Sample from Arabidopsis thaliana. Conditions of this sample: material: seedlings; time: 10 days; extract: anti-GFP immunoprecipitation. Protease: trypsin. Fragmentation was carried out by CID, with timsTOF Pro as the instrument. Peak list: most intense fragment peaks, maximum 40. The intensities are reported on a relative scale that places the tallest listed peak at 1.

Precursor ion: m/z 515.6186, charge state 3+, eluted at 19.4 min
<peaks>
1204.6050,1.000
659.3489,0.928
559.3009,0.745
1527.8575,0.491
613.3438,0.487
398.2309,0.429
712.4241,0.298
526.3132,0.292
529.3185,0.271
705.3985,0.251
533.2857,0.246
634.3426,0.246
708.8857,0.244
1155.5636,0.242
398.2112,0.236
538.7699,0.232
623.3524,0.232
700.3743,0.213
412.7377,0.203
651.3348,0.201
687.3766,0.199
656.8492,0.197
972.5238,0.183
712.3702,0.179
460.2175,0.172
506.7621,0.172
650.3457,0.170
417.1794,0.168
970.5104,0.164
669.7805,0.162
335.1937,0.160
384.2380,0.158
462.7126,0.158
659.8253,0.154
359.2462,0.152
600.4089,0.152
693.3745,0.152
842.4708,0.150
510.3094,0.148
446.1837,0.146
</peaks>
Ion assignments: 398.2112: y3; 526.3132: y4; 613.3438: y5; 712.4241: y6; 970.5104: y8; 559.3009: y9++; 1204.6050: y10; 659.3489: y11++; 708.8857: y12++; 650.3457: y11-H2O++; 700.3743: y12-NH3++; 687.3766: b6-NH3; 634.3426: b11-NH3++
Likeliest peptide: KVLSFEEVSKHNK (99%)
Mods: none; Chemical formula: C69H113N19O21; Monoisotopic mass: 1543.8358 Da; Mass error: -1.2 ppm; Matched intensity: 48%; Bonds covered: 9 of 12; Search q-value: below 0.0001; Precursor neutral mass: 1543.834 Da; Order not fixed by the main ion series: H11-K13